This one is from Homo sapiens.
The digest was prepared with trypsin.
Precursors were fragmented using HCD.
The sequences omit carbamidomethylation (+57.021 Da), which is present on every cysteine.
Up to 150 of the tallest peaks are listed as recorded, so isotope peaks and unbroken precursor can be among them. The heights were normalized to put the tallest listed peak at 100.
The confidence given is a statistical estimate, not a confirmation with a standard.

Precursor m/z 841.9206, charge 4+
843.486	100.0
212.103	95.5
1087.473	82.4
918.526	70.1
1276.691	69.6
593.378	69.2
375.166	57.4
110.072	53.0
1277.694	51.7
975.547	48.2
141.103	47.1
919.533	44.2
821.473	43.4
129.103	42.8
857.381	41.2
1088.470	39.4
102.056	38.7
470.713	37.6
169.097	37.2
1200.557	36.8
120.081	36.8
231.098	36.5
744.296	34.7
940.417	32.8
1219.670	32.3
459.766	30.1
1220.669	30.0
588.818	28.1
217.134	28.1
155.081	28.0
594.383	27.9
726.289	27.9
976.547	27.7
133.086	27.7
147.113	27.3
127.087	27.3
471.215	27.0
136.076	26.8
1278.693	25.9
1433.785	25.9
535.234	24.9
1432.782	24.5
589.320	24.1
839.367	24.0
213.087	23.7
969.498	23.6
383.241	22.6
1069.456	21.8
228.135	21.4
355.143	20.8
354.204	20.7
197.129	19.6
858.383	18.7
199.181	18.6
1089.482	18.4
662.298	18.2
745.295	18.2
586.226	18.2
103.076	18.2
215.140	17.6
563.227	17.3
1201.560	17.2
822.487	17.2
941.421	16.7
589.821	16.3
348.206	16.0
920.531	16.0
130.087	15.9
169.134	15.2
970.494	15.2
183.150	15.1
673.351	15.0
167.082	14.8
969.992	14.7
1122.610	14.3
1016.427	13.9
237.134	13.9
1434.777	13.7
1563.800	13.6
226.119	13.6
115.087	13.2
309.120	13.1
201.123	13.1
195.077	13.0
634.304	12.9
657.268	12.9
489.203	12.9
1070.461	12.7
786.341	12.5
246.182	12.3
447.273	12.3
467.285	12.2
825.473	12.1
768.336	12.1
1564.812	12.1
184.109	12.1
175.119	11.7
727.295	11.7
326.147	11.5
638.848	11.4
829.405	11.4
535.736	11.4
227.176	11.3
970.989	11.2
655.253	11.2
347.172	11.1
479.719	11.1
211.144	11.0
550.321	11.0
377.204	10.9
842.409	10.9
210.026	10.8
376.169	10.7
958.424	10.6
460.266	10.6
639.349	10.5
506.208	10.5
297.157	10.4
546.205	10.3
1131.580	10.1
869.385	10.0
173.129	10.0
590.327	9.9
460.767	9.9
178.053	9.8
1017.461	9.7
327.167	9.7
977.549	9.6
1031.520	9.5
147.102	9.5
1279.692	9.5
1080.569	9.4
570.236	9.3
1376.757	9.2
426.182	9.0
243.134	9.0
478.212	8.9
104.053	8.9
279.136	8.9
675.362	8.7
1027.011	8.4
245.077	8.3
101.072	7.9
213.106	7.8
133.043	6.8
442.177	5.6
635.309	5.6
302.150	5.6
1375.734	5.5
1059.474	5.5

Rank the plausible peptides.
APPCSGSSITEIINPNYMGVGPFGPPMPLHVK
How sure: highly likely

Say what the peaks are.
102.06 is immonium E, 104.05 is immonium M, 110.07 is immonium H, 120.08 is immonium F, 127.09 is internal GP-CO, 129.10 is y1-H2O, 130.09 is y1-NH3, 133.04 is immonium C(cam), 136.08 is immonium Y, 141.10 is a2, 147.11 is y1, 155.08 is internal GP, 169.10 is b2, 173.13 is internal SI-CO, 183.15 is internal PL-CO, 184.11 is internal NP-CO, 197.13 is internal IT-H2O, 199.18 is internal II-CO, 201.12 is internal SI, 211.14 is internal PL, 212.10 is internal NP, 213.09 is internal TE-H2O, 213.11 is internal NP 13C, 215.14 is internal IT, 227.18 is internal II, 228.14 is internal IN, 231.10 is internal TE, 237.13 is internal HV, 243.13 is internal EI, 246.18 is y2, 302.15 is internal GPF, 326.15 is internal NPN, 348.21 is internal PLH, 355.14 is internal PPC, 375.17 is internal PNY, 376.17 is internal PNY 13C, 383.24 is y3, 426.18 is b4, 442.18 is internal PPCS, 447.27 is internal PLHV, 459.77 is y8^2, 460.27 is y8^2 13C, 460.77 is y8^2 13C2, 506.21 is internal PNYM, 563.23 is internal PNYMG, 570.24 is b6, 586.23 is internal PPCSGS, 593.38 is y5, 594.38 is y5 13C, 638.85 is y12^2, 639.35 is y12^2 13C, 657.27 is b7, 662.30 is internal PNYMGV, 673.35 is internal PPMPLH, 675.36 is internal PMPLHV, 726.29 is b8-H2O, 727.30 is b8-H2O 13C, 744.30 is b8, 745.30 is b8 13C, 821.47 is y7, 839.37 is b9-H2O, 857.38 is b9, 858.38 is b9 13C, 918.53 is y8, 919.53 is y8 13C, 920.53 is y8 13C2, 940.42 is b10-H2O, 941.42 is b10-H2O 13C, 958.42 is b10, 969.50 is y18^2, 969.99 is y18^2 13C, 970.49 is y18^2 13C2, 970.99 is y18^2 13C3, 975.55 is y9, 976.55 is y9 13C, 977.55 is y9 13C2, 1059.47 is a11, 1069.46 is b11-H2O, 1070.46 is b11-H2O 13C, 1087.47 is b11, 1088.47 is b11 13C, 1089.48 is b11 13C2, 1122.61 is y10, 1200.56 is b12, 1201.56 is b12 13C, 1219.67 is y11, 1220.67 is y11 13C, 1276.69 is y12, 1277.69 is y12 13C, 1278.69 is y12 13C2, 1279.69 is y12 13C3, 1432.78 is y14, 1433.79 is y14 13C, 1434.78 is y14 13C2

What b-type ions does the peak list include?
b2, b4, b6, b7, b8, b9, b10, b11 and b12.